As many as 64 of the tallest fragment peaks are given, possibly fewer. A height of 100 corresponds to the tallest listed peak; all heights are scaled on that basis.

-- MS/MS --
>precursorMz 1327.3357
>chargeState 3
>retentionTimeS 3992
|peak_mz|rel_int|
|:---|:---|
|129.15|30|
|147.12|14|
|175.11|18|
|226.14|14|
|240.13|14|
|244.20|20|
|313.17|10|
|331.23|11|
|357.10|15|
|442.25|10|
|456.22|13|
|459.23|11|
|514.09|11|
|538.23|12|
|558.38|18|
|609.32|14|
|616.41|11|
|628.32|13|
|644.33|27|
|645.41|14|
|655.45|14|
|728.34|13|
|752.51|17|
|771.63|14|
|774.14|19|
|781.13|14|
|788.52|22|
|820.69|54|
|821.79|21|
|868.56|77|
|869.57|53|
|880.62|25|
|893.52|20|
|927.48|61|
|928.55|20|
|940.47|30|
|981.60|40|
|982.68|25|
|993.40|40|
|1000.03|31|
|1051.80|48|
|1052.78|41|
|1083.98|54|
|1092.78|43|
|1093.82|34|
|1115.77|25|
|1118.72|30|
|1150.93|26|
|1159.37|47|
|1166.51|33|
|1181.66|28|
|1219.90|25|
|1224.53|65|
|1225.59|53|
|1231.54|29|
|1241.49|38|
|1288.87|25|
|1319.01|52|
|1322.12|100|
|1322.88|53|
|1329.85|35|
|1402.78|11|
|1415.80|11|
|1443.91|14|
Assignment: RQETEGPEPAEPQATEQPQMVSAEAGHLLPAAAVQAIK [90%]
PTMs: none
Theoretical neutral mass: 3978.9745 Da
Precursor error: +2.7 ppm
Matched intensity: 35%
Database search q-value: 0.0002
Observed mass: 3978.985 Da
Order not shown by the fragments: R1-E5, G6-E8, P9-E11, P12-E16, P18-A25, H27-L28, P30-A33, A36-I37
Peaks accounted for: 129.15 -> a1, 147.12 -> y1, 313.17 -> y3-H2O, 331.23 -> y3, 442.25 -> y4-NH3, 459.23 -> y4, 558.38 -> y5, 616.41 -> y12 2+, 644.33 -> b5, 645.41 -> b5 isotope, 868.56 -> y9, 869.57 -> y9 isotope, 927.48 -> b8, 928.55 -> b8 isotope, 981.60 -> y10, 982.68 -> y10 isotope, 1051.80 -> y21 2+, 1115.77 -> y22 2+, 1224.53 -> b11, 1225.59 -> b11 isotope, 1288.87 -> y13

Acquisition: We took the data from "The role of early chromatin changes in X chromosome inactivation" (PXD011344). Biological source: Mus musculus. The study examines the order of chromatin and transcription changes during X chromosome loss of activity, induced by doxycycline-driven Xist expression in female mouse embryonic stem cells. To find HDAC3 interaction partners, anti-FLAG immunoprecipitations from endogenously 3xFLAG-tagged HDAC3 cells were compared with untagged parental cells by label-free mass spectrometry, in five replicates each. Sample details: strain: TX1072 female embryonic stem cell line or derived clone; material: embryonic stem cell nuclear extract; extract: anti-FLAG immunoprecipitation, on-bead digest. For digestion, trypsin was used. Run on Orbitrap Fusion, fragmented with HCD. Fragment m/z values are accurate only to about 0.5.